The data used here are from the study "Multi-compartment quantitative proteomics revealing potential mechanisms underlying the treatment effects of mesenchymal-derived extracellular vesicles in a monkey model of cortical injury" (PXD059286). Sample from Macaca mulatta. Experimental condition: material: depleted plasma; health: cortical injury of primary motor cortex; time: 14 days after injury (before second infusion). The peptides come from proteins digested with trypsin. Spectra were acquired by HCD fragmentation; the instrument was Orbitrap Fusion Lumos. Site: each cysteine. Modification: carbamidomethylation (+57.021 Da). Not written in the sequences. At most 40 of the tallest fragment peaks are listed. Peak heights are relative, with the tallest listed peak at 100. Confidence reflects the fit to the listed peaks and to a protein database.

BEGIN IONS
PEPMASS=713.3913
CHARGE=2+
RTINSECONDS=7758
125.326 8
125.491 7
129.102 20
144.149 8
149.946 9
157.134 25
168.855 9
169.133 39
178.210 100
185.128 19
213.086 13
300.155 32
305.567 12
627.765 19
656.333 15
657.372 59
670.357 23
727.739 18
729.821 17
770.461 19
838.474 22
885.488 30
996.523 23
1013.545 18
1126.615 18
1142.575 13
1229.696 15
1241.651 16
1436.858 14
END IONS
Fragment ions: y5 = 657.372, y6 = 770.461, y7 = 885.488, y8 = 1013.545, y9 = 1126.615, y10 = 1241.651, b2 = 185.128, b3 = 300.155, b6 = 656.333, y1-H2O = 129.102, y8-NH3 = 996.523, a2 = 157.134
Suggested sequence: ALDLQDLPWQVK
Certainty: 99%
Not ruled out: none
Elemental formula: C66H104N16O19
Monoisotopic mass: 1424.7664 Da
Precursor error: +1.2 ppm
Bond coverage: 6 of 11
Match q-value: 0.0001
Protein: Vitamin K-dependent protein Z (EGK_09477, G7NJN3)
Location: 206-217
Species: Macaca mulatta
Observed mass: 1424.768 Da